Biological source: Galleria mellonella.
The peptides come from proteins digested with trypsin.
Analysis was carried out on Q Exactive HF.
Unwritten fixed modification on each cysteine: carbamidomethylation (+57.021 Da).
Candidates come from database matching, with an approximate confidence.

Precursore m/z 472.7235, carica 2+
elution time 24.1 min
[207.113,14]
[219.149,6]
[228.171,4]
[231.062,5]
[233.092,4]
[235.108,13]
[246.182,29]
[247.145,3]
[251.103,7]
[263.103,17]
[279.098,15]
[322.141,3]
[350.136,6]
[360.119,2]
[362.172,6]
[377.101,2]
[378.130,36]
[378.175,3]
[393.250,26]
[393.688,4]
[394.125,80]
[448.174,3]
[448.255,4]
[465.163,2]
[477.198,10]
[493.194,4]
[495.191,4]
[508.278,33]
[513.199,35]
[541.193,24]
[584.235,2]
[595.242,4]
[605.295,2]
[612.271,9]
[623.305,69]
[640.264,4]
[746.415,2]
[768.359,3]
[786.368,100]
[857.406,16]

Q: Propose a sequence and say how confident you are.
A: SAYDDFVK
Est. probability: 0.99

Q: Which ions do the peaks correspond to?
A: 786.368 y6, 394.125 internal YDD, 623.305 y5, 378.130 internal DDF, 508.278 y4, 246.182 y2, 393.250 y3, 541.193 internal YDDF, 263.103 internal DF, 857.406 y7, 279.098 internal YD, 207.113 internal AY-CO, 235.108 internal AY, 477.198 internal DDFV, 251.103 internal YD-CO, 219.149 internal FV-CO, 350.136 internal AYD, 362.172 internal DFV, 231.062 internal DD, 393.688 y6²⁺, 228.171 y2-H2O, 322.141 b3, 247.145 internal FV, 768.359 y6-H2O, 605.295 y5-H2O, 465.163 internal AYDD

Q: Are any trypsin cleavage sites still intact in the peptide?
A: No.

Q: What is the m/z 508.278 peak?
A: The peak at m/z 508.278 is y4: the last 4 residues (DFVK), charge 1+.

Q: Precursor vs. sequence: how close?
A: The error is +4.0 ppm relative to the theoretical m/z of 472.7216.